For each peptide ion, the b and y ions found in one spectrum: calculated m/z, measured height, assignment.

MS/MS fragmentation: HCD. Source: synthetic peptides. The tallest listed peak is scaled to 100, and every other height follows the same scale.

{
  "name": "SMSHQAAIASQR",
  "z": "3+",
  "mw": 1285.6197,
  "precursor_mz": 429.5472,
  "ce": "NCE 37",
  "mz": [175.119, 219.080, 286.118, 303.178, 321.637, 390.210, 443.171, 461.247, 571.229, 574.331, 642.266, 645.368, 713.304, 716.405, 844.464],
  "rel_int": [47, 4, 3, 11, 2, 45, 10, 100, 22, 34, 27, 11, 15, 14, 18],
  "ann": ["y1", "b2", "b5^2+", "y2", "b6^2+", "y3", "b4", "y4", "b5", "y5", "b6", "y6", "b7", "y7", "y8"]
}

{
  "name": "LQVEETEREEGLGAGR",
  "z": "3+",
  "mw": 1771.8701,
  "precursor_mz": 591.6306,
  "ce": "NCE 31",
  "mz": [175.119, 232.140, 242.150, 341.218, 360.199, 472.749, 530.305, 587.794, 652.315, 716.837, 766.371, 829.394, 830.400],
  "rel_int": [6, 2, 32, 5, 5, 3, 3, 8, 13, 38, 100, 3, 15],
  "ann": ["y1", "y2", "b2", "b3", "y4", "y9^2+", "y6", "y11^2+", "y12^2+", "y13^2+", "y14^2+", "b7", "y15^2+"]
}

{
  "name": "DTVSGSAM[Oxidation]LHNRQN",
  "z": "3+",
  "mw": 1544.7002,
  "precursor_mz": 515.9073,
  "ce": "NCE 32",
  "mz": [133.061, 217.082, 261.119, 316.150, 334.665, 391.207, 403.182, 417.220, 464.725, 500.243, 531.263, 543.759, 572.270, 615.786, 665.320, 668.322, 781.406, 928.442, 999.479],
  "rel_int": [10, 31, 3, 3, 2, 2, 3, 7, 6, 7, 22, 9, 37, 100, 26, 23, 11, 3, 1],
  "ann": ["y1", "b2", "y2", "b3", "y5^2+", "y6^2+", "b4", "y3", "y7^2+", "y8^2+", "y4", "y9^2+", "y10^2+", "y11^2+", "y12^2+", "y5", "y6", "y7", "y8"]
}

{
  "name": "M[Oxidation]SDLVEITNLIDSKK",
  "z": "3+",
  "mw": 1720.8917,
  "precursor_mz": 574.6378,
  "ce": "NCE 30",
  "mz": [147.113, 235.075, 275.208, 350.102, 352.221, 362.240, 409.243, 459.766, 463.186, 477.267, 516.308, 562.254, 580.830, 590.351, 630.364, 686.906, 691.297, 703.435, 744.419, 787.935, 804.381, 817.478, 918.525, 1031.609, 1160.652],
  "rel_int": [88, 21, 20, 24, 13, 29, 26, 41, 31, 51, 20, 25, 58, 100, 81, 17, 38, 20, 34, 29, 18, 64, 66, 26, 15],
  "ann": ["y1", "b2", "y2", "b3", "y6^2+", "y3", "y7^2+", "y8^2+", "b4", "y4", "y9^2+", "b5", "y10^2+", "y5", "y11^2+", "y12^2+", "b6", "y6", "y13^2+", "y14^2+", "b7", "y7", "y8", "y9", "y10"]
}

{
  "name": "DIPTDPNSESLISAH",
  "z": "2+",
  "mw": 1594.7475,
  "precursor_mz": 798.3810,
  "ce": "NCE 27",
  "mz": [156.077, 227.114, 229.118, 326.171, 427.230, 527.762, 540.314, 542.246, 585.275, 627.346, 635.799, 684.326, 740.868, 756.389, 843.421, 957.464, 1054.516, 1169.532, 1169.543, 1270.591, 1282.616, 1367.644],
  "rel_int": [9, 1, 2, 1, 2, 5, 1, 1, 3, 2, 1, 100, 1, 1, 1, 1, 18, 4, 4, 2, 1, 3],
  "ann": ["y1", "y2", "b2", "b3", "y4", "y10^2+", "y5", "b5", "y11^2+", "y6", "y12^2+", "y13^2+", "y14^2+", "y7", "y8", "y9", "y10", "b11", "y11", "y12", "b12", "y13"]
}